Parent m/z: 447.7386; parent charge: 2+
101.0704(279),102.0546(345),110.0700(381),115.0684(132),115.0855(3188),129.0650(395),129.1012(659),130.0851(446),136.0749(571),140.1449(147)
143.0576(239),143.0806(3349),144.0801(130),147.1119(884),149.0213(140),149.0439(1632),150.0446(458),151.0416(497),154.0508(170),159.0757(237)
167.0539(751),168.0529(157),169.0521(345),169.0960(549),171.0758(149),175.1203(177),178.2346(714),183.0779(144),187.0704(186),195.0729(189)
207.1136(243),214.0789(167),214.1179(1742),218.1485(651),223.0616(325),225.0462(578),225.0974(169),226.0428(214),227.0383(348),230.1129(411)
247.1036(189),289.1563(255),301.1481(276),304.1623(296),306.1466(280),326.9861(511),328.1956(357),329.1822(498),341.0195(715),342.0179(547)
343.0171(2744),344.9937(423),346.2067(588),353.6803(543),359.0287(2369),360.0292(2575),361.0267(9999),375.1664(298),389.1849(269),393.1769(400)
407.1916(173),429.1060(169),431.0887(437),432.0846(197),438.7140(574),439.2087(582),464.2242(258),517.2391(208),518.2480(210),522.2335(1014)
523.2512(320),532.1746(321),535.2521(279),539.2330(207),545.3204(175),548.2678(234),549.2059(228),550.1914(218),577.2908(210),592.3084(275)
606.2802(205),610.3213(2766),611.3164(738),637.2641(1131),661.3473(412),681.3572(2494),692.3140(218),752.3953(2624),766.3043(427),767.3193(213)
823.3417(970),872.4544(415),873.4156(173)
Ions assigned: immonium Q = 101.0704; a2 = 115.0855; y1-H2O = 129.1012; y1-NH3 = 130.0851; immonium Y = 136.0749; b2 = 143.0806; y1 = 147.1119; b3 = 214.1179; y2 = 218.1485; int TQA = 301.1481; y3-H2O = 328.1956; y3-NH3 = 329.1822; y3 = 346.2067; int YTQ-H2O = 375.1664; int YTQ = 393.1769; int AAYT = 407.1916; y5-H2O = 592.3084; y5 = 610.3213; y6 = 681.3572; y7 = 752.3953
Peptide call: AAAAYTQAK
Match probability: 99%
Close rivals: nothing close
Modified residues: none | Formula: C39H63N11O13 | Precursor error: +2.2 ppm | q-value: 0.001 | Measured neutral mass: 893.463 Da | Order not shown by the fragments: Y5-T6

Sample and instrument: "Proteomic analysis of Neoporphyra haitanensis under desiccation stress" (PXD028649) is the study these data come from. Sample from Pyropia haitanensis. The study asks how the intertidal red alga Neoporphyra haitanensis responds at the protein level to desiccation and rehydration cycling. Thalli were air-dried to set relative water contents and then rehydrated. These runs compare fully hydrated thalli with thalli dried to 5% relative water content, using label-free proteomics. Recorded for this sample: material: thalli; treatment: desiccation to 5% relative water content. Digestion was done with trypsin. Data were collected with HCD fragmentation on Orbitrap Fusion Lumos.